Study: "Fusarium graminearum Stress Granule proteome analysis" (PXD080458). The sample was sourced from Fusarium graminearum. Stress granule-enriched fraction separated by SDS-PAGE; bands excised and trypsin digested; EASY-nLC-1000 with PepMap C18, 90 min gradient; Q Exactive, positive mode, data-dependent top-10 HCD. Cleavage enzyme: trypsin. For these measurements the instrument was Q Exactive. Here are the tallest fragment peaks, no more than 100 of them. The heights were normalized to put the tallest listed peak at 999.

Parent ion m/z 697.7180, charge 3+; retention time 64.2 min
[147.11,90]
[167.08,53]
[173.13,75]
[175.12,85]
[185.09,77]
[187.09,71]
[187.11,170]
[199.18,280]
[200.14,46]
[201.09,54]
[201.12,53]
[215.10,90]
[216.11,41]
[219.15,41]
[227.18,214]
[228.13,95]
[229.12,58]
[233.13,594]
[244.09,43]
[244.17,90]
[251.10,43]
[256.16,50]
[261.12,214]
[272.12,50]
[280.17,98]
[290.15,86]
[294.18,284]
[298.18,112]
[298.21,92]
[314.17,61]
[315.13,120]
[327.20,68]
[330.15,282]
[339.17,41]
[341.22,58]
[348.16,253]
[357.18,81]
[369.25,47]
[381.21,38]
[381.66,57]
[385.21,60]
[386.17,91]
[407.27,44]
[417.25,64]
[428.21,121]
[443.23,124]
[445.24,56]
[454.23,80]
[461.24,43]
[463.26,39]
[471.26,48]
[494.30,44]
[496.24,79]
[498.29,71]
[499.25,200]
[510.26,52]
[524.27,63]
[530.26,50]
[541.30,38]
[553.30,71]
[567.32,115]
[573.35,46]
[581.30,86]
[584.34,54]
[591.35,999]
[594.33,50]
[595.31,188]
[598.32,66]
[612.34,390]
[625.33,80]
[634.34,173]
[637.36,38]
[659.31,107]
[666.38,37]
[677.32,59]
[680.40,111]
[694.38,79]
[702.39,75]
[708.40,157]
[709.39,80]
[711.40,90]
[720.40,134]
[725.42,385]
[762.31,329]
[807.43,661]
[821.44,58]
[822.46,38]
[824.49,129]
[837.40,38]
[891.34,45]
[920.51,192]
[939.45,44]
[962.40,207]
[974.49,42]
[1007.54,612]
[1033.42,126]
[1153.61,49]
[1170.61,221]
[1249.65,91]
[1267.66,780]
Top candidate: LLAAENLVPYSLSEPSIFK, firm, 99%
Elemental formula: C98H155N21O29
Monoisotopic mass: 2090.1300 Da
Share of listed intensity explained: 72%
Cleavages seen: 17 of 18
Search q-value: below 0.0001
From protein: Protein HGH1 homolog (FUG_LOCUS337044, A0A2H3HAF9)
Protein's organism: Gibberella zeae
Neutral mass: 2090.132 Da
Order not shown by the fragments: none
Labelled peaks:
- 147.11: y1
- 294.18: y2
- 407.27: y3
- 494.30: y4
- 591.35: y5
- 720.40: y6
- 807.43: y7
- 920.51: y8
- 1007.54: y9
- 1170.61: y10
- 1267.66: y11
- 634.34: y11²⁺
- 227.18: b2
- 298.21: b3
- 369.25: b4
- 498.29: b5
- 612.34: b6
- 725.42: b7
- 824.49: b8
- 702.39: y6-H2O
- 1249.65: y11-H2O
- 625.33: y11-H2O²⁺
- 594.33: b6-H2O
- 595.31: b6-NH3
- 708.40: b7-NH3
- 199.18: a2
- 584.34: a6
- 167.08: internal PS-H2O
- 173.13: internal SL-CO
- 185.09: internal PS
- 200.14: internal NL-CO
- 201.09: internal AE
- 201.12: internal SL
- 228.13: internal NL
- 233.13: internal PY-CO
- 244.09: internal EN
- 251.10: internal YS
- 256.16: internal LAA
- 261.12: internal PY
- 272.12: internal AAE
- 280.17: internal PSI-H2O
- 298.18: internal PSI
- 315.13: internal AEN
- 327.20: internal NLV
- 330.15: internal PYS-H2O
- 339.17: internal ENL-H2O
- 348.16: internal PYS
- 357.18: internal ENL
- 385.21: internal LAAE
- 386.17: internal AAEN
- 428.21: internal AENL
- 445.24: internal PSIF
- 461.24: internal PYSL
- 677.32: internal PYSLSE